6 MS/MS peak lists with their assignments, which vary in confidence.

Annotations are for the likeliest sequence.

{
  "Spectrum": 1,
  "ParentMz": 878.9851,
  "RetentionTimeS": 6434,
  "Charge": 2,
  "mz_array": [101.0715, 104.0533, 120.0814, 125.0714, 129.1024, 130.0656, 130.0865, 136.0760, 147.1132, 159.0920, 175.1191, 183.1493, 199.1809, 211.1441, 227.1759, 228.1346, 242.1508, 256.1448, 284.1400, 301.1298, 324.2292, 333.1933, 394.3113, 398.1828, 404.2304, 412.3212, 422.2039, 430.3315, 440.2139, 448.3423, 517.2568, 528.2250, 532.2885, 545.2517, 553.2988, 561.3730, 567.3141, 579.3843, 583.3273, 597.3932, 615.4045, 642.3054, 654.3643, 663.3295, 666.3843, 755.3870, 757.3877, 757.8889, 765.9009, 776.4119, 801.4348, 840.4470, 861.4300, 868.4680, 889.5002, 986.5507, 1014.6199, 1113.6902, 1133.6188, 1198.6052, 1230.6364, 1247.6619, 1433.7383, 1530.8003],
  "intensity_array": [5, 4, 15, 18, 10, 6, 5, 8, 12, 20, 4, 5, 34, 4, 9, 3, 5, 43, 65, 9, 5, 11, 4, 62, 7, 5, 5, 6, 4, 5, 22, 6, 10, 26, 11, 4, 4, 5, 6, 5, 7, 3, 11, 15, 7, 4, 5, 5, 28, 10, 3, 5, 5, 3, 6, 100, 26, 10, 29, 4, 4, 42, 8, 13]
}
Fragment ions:
101.0715: imm Q
104.0533: imm M
120.0814: imm F
129.1024: y1-H2O
130.0865: y1-NH3
147.1132: y1
159.0920: imm W
183.1493: int(IP-CO)
199.1809: a2
211.1441: int(IP)
227.1759: b2
256.1448: int(PW-CO)
284.1400: int(PW)
301.1298: int(WN)
324.2292: b3
333.1933: y2
398.1828: int(PWN)
404.2304: y3
532.2885: y4
545.2517: int(PWNF)
567.3141: y9(2+)
583.3273: int(PLLMQ)
642.3054: int(PWNFP)
654.3643: int(PLLMQA)
663.3295: y5
755.3870: int(PWNFPL)
757.3877: y12-NH3(2+)
757.8889: y12-NH3(2+)+i
765.9009: y12(2+)
776.4119: y6
868.4680: b7
889.5002: y7
986.5507: y8
1133.6188: y9
1230.6364: y10-NH3
1247.6619: y10
1433.7383: y11
1530.8003: y12
Rank 1: IIPWNFPLLMQAWK [99%]
Modifications: none; Molecular formula: C88H129N19O17S; Calculated monoisotopic mass: 1755.9535 Da; Mass error: +1.2 ppm; Protein match: Aldehyde dehydrogenase, mitochondrial (ALDH2, P05091); Species: Homo sapiens

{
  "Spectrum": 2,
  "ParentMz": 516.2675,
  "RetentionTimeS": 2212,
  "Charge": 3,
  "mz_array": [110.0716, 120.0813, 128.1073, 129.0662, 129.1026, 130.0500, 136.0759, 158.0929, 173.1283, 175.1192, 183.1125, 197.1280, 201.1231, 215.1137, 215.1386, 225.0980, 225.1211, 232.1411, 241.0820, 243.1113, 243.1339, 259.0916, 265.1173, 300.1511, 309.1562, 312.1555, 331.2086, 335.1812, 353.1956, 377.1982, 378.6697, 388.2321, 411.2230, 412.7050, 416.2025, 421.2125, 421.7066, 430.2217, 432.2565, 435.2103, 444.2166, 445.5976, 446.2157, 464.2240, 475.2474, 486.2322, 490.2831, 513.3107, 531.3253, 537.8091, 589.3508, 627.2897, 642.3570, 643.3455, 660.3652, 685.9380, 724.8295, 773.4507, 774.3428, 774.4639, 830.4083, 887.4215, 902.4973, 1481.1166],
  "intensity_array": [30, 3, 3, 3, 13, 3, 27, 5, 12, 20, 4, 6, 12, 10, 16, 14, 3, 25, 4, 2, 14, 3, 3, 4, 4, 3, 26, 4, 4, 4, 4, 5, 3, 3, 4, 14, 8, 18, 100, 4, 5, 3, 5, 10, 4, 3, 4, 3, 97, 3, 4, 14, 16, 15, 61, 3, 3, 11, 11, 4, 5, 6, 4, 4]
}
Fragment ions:
110.0716: imm H
136.0759: imm Y
158.0929: y1-NH3
173.1283: int(VT-CO)
175.1192: y1
183.1125: int(VT-H2O)
201.1231: int(VT)
215.1137: y2-NH3
215.1386: int(EL-CO)
225.0980: b2
225.1211: int(EL-H2O)
232.1411: y2
241.0820: int(EE-H2O)
243.1339: int(EL)
259.0916: int(EE)
331.2086: y3
335.1812: b3-H2O
353.1956: b3
378.6697: b6-H2O(2+)
432.2565: y4
435.2103: b7-H2O(2+)
444.2166: b7(2+)
513.3107: y5-H2O
531.3253: y5
627.2897: b5-H2O
642.3570: y6-H2O
643.3455: y6-NH3
660.3652: y6
773.4507: y7
774.3428: b6
887.4215: b7
902.4973: y8
Rank 1: HSKYEELQ(deam)VTVGR [99%]
Modifications: deamidation on Q8; Molecular formula: C67H107N19O23; Calculated monoisotopic mass: 1545.7787 Da; Mass error: +1.3 ppm; Protein match: Keratin, type II cytoskeletal 2 epidermal (KRT2, P35908); Species: Homo sapiens

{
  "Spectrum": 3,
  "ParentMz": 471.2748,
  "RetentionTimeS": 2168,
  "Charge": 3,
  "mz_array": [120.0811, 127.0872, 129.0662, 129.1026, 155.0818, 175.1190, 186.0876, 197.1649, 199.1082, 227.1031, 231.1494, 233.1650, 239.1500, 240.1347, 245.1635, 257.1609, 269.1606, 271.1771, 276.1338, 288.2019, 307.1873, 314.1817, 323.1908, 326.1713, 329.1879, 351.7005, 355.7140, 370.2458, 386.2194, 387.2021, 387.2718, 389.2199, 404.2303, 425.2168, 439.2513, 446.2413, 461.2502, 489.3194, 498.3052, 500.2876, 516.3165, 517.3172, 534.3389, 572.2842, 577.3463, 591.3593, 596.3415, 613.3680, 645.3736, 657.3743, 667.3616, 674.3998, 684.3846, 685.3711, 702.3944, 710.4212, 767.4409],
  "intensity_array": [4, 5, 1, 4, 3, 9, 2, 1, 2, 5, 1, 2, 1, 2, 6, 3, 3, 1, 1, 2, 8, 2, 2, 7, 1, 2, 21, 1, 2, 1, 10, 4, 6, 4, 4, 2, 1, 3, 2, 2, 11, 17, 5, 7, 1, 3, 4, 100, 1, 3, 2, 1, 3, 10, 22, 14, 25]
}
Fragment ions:
120.0811: b2-H2O(2+)
127.0872: int(GP-CO)
155.0818: int(GP)
175.1190: y1
186.0876: int(QG)
199.1082: int(PE-CO)
227.1031: int(PE)
239.1500: b2-H2O
240.1347: b2-NH3
257.1609: b2
271.1771: y2-NH3
276.1338: int(QF)
288.2019: y2
307.1873: y5(2+)
314.1817: b5-H2O(2+)
323.1908: b5(2+)
326.1713: int(PEV)
351.7005: b6(2+)
355.7140: y6(2+)
370.2458: y3-NH3
386.2194: b3-H2O
387.2021: b3-NH3
387.2718: y3
389.2199: int(QFI)
404.2303: b3
439.2513: y8-H2O(2+)
446.2413: int(FIQG)
489.3194: a4
498.3052: y4-H2O
500.2876: b4-NH3
516.3165: y4
517.3172: b4
596.3415: y5-NH3
613.3680: y5
645.3736: b5
674.3998: a6
684.3846: b6-H2O
685.3711: b6-NH3
702.3944: b6
710.4212: y6
767.4409: y7
Rank 1: KQFIQGPPEVIR [99%]
Modifications: none; Molecular formula: C65H106N18O17; Calculated monoisotopic mass: 1410.7983 Da; Mass error: +3.0 ppm; Protein match: Ethylmalonyl-CoA decarboxylase (ECHDC1, Q9NTX5); Species: Homo sapiens

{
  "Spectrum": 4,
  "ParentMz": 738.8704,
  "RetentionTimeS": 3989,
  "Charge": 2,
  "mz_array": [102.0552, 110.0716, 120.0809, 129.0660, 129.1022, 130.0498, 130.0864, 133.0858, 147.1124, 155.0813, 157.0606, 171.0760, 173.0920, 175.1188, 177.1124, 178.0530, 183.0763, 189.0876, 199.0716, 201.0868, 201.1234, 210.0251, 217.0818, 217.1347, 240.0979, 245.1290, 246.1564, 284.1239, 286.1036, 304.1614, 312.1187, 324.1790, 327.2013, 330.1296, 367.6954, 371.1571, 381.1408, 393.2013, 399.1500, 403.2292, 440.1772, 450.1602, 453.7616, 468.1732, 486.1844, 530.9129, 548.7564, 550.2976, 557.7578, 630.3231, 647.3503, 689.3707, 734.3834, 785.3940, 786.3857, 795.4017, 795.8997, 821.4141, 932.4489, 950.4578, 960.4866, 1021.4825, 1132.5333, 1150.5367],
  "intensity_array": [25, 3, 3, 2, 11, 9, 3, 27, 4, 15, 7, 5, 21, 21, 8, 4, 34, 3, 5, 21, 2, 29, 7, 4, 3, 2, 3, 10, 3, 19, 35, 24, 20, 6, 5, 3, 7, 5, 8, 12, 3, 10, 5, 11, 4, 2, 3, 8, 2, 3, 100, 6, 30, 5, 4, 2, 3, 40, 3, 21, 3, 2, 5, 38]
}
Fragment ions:
102.0552: imm E
120.0809: imm F
173.0920: int(EA-CO)
175.1188: y1
183.0763: int(EA-H2O)
189.0876: int(ES-CO)
199.0716: int(ES-H2O)
201.0868: int(EA)
217.0818: int(ES)
217.1347: int(PF-CO)
245.1290: int(PF)
304.1614: y2
312.1187: int(EAE-H2O)
330.1296: int(EAE)
367.6954: y6(2+)
403.2292: y3
550.2976: y4
630.3231: y5-NH3
647.3503: y5
734.3834: y6
821.4141: y7
932.4489: y8-H2O
950.4578: y8
1132.5333: y10-H2O
1150.5367: y10
Rank 1: (ac)-RKEAESSPFVER [90%]
Modifications: acetylation on the N-terminus; Molecular formula: C63H101N19O22; Calculated monoisotopic mass: 1475.7369 Da; Mass error: -7.2 ppm; Protein match: Endoplasmin (HSP90B1, P14625); Species: Homo sapiens

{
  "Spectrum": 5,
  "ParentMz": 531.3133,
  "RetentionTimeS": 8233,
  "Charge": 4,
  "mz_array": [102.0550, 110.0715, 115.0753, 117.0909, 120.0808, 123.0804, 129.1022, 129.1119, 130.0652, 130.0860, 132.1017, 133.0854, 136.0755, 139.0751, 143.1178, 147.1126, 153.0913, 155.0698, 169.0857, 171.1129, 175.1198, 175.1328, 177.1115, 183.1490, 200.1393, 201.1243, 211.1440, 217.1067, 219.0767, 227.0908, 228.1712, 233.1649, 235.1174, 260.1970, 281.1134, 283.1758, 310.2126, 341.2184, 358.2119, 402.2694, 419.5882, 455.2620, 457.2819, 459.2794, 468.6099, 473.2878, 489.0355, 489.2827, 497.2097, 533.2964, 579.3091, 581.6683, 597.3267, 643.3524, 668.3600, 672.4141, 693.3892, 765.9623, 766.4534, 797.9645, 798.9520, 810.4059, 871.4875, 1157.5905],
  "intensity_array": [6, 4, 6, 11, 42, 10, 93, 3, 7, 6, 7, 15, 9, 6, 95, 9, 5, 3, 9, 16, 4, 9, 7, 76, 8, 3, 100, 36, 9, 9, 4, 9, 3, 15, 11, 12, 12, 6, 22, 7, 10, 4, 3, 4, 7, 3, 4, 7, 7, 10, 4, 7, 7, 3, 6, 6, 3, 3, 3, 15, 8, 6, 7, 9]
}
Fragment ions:
110.0715: imm H
120.0808: imm F
132.1017: y1
143.1178: a2
171.1129: b2
260.1970: y2
310.2126: int(PLV)
358.2119: int(PLF)
402.2694: y4
455.2620: int(PLFP)
457.2819: int(FPLV)
579.3091: y10(2+)
643.3524: y11(2+)
672.4141: int(PLVKPH)
765.9623: y14-CH4SO(2+)
797.9645: y14(2+)
810.4059: y7
871.4875: y15(2+)
1157.5905: y10
Rank 1: GLPLFPLVKPHINFM(ox)AAKL [99%]
Modifications: oxidation on M15; Molecular formula: C103H164N24O22S; Calculated monoisotopic mass: 2121.2173 Da; Mass error: +3.2 ppm; Protein match: Insulin-degrading enzyme (IDE, P14735); Species: Homo sapiens

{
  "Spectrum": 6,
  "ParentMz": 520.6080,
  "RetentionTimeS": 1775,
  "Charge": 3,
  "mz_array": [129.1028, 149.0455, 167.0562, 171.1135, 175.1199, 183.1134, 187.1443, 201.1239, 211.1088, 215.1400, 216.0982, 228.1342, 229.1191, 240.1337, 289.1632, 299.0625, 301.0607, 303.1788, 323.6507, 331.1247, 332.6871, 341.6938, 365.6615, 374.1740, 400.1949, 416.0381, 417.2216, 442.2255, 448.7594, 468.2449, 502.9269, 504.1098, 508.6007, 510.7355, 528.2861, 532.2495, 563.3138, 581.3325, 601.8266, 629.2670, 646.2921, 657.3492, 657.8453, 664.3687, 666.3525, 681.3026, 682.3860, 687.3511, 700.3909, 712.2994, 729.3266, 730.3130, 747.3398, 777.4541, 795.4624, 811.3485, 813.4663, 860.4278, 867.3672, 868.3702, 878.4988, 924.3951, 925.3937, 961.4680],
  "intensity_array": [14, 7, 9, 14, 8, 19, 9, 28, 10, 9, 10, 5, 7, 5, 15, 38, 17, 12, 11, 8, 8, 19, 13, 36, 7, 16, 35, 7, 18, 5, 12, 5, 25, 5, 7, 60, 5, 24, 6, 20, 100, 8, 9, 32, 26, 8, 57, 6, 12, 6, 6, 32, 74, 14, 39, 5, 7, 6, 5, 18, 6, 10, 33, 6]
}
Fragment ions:
175.1199: y1
187.1443: int(IT-CO)
215.1400: int(IT)
216.0982: int(TN)
289.1632: y2
323.6507: y5(2+)
331.1247: int(TND)
341.6938: b6-H2O(2+)
365.6615: y6-NH3(2+)
374.1740: y6(2+)
400.1949: y3-NH3
417.2216: y3
448.7594: b8-H2O(2+)
532.2495: y4
601.8266: y10(2+)
629.2670: y5-NH3
646.2921: y5
682.3860: b6-H2O
729.3266: y6-H2O
730.3130: y6-NH3
747.3398: y6
860.4278: y7
961.4680: y8
Rank 1: N(deam)KNKITITNDQNR [70%] / NKN(deam)KITITNDQNR [15%]
Same sequence; the site is what is uncertain.
Protein match: Endoplasmic reticulum chaperone BiP (HSPA5, P11021); Species: Homo sapiens

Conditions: Organism(s): Homo sapiens. Fragmentation = HCD.